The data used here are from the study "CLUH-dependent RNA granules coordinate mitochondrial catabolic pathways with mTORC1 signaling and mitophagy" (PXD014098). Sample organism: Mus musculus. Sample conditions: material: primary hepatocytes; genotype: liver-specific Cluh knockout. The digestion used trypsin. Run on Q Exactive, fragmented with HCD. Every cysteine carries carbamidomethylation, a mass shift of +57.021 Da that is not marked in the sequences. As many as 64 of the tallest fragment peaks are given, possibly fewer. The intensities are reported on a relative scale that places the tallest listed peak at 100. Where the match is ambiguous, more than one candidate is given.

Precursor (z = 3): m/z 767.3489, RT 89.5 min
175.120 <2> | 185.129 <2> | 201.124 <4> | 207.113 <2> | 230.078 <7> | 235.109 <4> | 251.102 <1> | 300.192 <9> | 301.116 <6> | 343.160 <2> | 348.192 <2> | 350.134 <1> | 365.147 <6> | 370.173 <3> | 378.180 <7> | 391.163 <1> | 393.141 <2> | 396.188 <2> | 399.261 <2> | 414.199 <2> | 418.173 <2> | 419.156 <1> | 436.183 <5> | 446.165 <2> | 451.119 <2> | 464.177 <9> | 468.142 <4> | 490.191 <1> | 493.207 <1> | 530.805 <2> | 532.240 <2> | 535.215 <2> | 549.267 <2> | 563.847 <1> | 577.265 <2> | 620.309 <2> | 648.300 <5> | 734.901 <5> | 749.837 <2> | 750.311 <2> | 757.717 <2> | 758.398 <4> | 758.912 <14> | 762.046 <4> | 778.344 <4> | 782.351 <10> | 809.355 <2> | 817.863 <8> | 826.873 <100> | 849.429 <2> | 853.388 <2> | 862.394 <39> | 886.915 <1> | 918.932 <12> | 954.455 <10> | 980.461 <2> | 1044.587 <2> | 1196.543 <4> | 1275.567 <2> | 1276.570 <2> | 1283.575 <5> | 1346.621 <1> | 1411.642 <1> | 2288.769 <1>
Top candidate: GGDYALAPGSQSSEMSLRDCKA (almost certain, 99%)
Mods: only the fixed ones; Chemical formula: C93H150N28O36S2; Precursor error: +1.7 ppm; Neutral mass: 2299.025 Da
Marked peaks: 185.129: int AL | 201.124: y2-17 | 207.113: int YA-28 | 230.078: b3 | 235.109: int YA | 348.192: int YAL | 350.134: int DYA | 365.147: a4 | 370.173: int PGSQ | 378.180: y3 | 393.141: b4 | 436.183: a5 | 446.165: b5-18 | 464.177: b5 | 493.207: y4 | 549.267: a6 | 577.265: b6 | 620.309: a7 | 648.300: b7 | 749.837: y13^2 | 778.344: y14^2 | 817.863: y15-18^2 | 826.873: y15^2 | 849.429: y7 | 853.388: y16-18^2 | 862.394: y16^2 | 918.932: y17^2 | 954.455: y18^2 | 980.461: y8 | 1196.543: y10 | 1283.575: y11 | 1411.642: y12